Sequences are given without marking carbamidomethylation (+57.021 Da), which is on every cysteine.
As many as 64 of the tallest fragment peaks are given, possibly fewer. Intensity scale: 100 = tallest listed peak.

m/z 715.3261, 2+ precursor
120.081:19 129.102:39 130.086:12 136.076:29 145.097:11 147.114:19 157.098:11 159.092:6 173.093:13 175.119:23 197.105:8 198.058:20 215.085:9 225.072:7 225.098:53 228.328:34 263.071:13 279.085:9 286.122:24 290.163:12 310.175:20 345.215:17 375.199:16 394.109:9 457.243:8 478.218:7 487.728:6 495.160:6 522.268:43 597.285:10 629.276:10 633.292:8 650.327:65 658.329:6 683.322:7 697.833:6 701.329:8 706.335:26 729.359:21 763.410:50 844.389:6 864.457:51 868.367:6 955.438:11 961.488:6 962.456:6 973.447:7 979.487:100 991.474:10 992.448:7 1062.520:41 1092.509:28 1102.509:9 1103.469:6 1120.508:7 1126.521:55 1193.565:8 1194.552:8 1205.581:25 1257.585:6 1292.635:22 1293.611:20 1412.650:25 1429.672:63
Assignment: ATMM[Oxidation]DTIQFAER (99%)
Formula: C59H96N16O21S2
Share of listed intensity explained: 45%
Source protein: Pilin (pilE1_2, A0AAX2J4N2)
Stretches of unproven order: A1-T2, A10-E11
Fragment matches:
m/z 120.081: F immonium
m/z 145.097: a2
m/z 173.093: b2
m/z 175.119: y1
m/z 263.071: internal M[Oxidation]D
m/z 279.085: internal MM[Oxidation]
m/z 286.122: b3-H2O
m/z 375.199: y3
m/z 394.109: internal MM[Oxidation]D
m/z 495.160: internal TMM[Oxidation]D
m/z 522.268: y4
m/z 650.327: y5
m/z 763.410: y6
m/z 864.457: y7
m/z 962.456: y8-NH3
m/z 979.487: y8
m/z 1062.520: y9-CH4SO
m/z 1126.521: y9
m/z 1193.565: y10-CH4SO
Likely also present: HSLTFDANSFYK [z=2] - y1 147.114, b2 225.098, y2 310.175, y3 457.243, b6 701.329, y6 729.359, y7 844.389, b10 1120.508, y10 1205.581

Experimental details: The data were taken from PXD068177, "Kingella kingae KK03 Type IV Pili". Sample origin: Kingella kingae PYKK081. The sample: strain: KK03; genotype: wild type; material: purified type IV pili; medium: chocolate agar. The digestion used trypsin. Measured on Orbitrap Exploris 480.